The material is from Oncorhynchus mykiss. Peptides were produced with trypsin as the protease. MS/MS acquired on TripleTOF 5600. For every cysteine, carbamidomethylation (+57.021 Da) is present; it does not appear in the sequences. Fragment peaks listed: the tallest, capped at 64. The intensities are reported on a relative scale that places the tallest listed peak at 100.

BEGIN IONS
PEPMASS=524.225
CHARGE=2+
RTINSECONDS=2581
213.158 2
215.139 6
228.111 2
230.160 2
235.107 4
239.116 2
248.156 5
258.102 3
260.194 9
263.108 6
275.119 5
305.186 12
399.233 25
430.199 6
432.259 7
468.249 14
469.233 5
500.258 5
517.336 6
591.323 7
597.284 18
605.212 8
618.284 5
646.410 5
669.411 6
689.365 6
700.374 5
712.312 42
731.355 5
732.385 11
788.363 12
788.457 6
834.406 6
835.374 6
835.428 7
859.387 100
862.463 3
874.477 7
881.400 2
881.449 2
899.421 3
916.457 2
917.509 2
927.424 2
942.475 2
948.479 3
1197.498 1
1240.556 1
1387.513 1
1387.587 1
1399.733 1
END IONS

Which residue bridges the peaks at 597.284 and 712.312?
The interval measures 115.028 and matches aspartate (D), residue mass 115.027.

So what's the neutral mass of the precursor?
With 1.00728 as the proton mass, (m/z − 1.00728) × 2 = 1046.435 Da.

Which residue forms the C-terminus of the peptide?
K (lysine).

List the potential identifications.
GMFDEYGTK, probability 99%

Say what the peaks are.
{"248.156": "y2", "305.186": "y3", "430.199": "y7 2+", "468.249": "y4", "597.284": "y5", "712.312": "y6", "859.387": "y7"}